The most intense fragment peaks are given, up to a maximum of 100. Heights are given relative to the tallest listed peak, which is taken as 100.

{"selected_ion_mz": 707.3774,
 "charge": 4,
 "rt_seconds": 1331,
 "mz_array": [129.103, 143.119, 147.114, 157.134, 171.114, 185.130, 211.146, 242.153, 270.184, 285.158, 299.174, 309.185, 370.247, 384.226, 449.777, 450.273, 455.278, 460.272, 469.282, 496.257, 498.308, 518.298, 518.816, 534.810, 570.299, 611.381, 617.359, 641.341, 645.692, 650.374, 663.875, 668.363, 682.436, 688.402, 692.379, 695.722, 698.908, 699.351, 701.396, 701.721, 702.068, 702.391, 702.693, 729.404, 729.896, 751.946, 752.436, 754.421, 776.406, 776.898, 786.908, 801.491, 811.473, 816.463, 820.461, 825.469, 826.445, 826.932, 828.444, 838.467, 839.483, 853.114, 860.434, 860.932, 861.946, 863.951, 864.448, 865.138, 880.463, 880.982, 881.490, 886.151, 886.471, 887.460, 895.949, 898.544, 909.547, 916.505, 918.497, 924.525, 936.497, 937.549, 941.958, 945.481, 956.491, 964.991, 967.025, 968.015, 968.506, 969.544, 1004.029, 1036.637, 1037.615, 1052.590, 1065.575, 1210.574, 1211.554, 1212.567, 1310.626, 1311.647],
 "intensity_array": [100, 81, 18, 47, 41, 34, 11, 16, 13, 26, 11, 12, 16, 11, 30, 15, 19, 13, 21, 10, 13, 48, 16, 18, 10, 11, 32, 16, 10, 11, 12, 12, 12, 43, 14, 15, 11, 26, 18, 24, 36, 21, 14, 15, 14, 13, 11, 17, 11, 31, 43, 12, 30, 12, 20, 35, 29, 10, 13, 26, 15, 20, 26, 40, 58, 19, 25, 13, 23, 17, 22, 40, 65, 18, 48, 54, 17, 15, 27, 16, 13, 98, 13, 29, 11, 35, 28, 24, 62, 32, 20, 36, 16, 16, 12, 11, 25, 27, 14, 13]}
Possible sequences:
- GIVVREPSVVAM(ox)DMDNKAPLAVGDKAK, probability 95%
Modifications: oxidation on M12 | Chemical formula: C121H208N34O39S2 | Monoisotopic mass: 2825.4779 Da | Matched intensity: 43% | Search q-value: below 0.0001 | Source protein: Cell shape-determining protein MreB (mreB, A0A8S0W1K4) | Position in protein: 24-50 | Precursor neutral mass: 2825.480 Da | Order not shown by the fragments: G1-I2, V4-V9, D15-A18, G23-A26
Interpreted peaks: {"y1-H2O": 129.103, "a2": 143.119, "y1": 147.114, "b2": 171.114, "b3": 270.184, "y6(2+)": 309.185, "y9(2+)": 449.777, "b9-H2O(2+)": 460.272, "b9(2+)": 469.282, "y5": 518.298, "b10(2+)": 518.816, "y6": 617.359, "y13(2+)": 663.875, "y7": 688.402, "y14(2+)": 729.404, "y15(2+)": 786.908, "y8": 801.491, "b8-H2O": 820.461, "y24(3+)": 853.114, "y16(2+)": 860.434, "y16(2+)+i": 860.932, "y17-CH4SO(2+)": 863.951, "y17-CH4SO(2+)+i": 864.448, "y25(3+)": 886.151, "y17(2+)": 895.949, "y9": 898.544, "b9": 937.549, "y18(2+)": 945.481, "b18-NH3(2+)": 956.491, "b18(2+)": 964.991, "b10": 1036.637}

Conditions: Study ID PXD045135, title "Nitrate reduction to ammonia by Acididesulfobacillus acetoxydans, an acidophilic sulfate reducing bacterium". The origin of the sample is Acididesulfobacillus acetoxydans. Protease used: trypsin. How were the spectra acquired? On Orbitrap Exploris 480, using HCD.